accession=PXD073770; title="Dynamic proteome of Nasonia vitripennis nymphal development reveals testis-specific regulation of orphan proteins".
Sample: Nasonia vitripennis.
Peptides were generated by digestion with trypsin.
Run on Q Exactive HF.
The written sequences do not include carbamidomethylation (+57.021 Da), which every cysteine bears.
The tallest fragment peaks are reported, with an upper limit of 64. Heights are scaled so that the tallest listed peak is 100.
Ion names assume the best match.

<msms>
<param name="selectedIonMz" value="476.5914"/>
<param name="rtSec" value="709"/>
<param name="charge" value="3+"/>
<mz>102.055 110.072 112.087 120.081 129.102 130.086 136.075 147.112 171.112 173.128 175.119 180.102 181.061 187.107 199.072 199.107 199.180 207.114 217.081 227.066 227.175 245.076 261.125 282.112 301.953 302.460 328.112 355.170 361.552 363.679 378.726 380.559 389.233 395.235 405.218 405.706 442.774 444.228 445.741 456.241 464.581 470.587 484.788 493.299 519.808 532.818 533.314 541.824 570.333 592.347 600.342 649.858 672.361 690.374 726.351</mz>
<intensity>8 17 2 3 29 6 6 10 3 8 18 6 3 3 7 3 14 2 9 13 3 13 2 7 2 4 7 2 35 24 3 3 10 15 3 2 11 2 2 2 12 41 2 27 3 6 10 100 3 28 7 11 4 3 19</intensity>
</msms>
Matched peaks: 175.119 = y1 +R, 600.342 = y5, 378.726 = y6++ +R, 442.774 = y7++ +K, 493.299 = y8++ +T, 541.824 = y9++ +P, 361.552 = y9+++, 592.347 = y10++ +T, 395.235 = y10+++, 649.858 = y11++ +D, 245.076 = b2 +ED, 484.788 = y8-NH3++, 532.818 = y9-H2O++, 533.314 = y9-NH3++, 227.066 = b2-H2O, 328.112 = b3-H2O, 405.706 = b7-H2O++, 102.055 = a1, 217.081 = a2, 470.587 = precursor-H2O+++, 171.112 = internal TP-CO, 199.107 = internal TP, 112.087 = imm(R-NH3)
Ranked matches:
1) EDTPTKRPNTIR	99%
Modifications: none | Chemical formula: C59H102N20O21 | Theoretical neutral mass: 1426.7528 Da | Error: -0.3 ppm | Share of listed intensity explained: 63% | Cleavages seen: 8 of 11 | Protein: 60S ribosomal protein L7a (A0A7M6UVP5) | Residues: 128-139 | Organism: Nasonia vitripennis | Measured neutral mass: 1426.752 Da | Order not shown by the fragments: P8-I11